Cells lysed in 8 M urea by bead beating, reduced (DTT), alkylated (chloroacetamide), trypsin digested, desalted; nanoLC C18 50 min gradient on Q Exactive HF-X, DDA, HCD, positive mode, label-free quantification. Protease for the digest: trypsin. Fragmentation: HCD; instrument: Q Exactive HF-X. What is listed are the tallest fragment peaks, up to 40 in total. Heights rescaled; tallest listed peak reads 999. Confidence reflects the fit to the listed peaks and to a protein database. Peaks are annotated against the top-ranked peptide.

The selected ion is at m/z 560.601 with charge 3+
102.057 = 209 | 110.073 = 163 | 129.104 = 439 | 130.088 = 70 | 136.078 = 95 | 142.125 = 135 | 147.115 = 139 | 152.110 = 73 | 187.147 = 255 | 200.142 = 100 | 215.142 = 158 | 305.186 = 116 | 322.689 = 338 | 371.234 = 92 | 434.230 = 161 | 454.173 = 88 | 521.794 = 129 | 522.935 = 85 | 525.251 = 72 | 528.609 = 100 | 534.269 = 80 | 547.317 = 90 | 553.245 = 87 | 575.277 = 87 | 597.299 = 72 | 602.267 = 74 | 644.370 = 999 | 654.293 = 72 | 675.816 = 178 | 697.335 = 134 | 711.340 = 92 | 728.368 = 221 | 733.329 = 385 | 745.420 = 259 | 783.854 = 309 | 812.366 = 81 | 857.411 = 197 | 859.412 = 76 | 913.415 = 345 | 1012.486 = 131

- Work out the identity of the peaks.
  534.269: y5; 697.335: y6; 812.366: y7; 913.415: y8; 1012.486: y9; 575.277: y10++; 675.816: y13++; 733.329: y14++; 783.854: y15++; 215.142: b2; 187.147: a2; 110.073: immonium H; 136.078: immonium Y

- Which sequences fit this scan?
  LTDGGSHVTDYSNASR
Est. probability: 99%
Other contenders: -

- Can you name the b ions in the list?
  b2.

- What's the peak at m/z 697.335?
  m/z: 697.335 | Ion: y6 | Description: the last 6 residues (YSNASR), charge 1+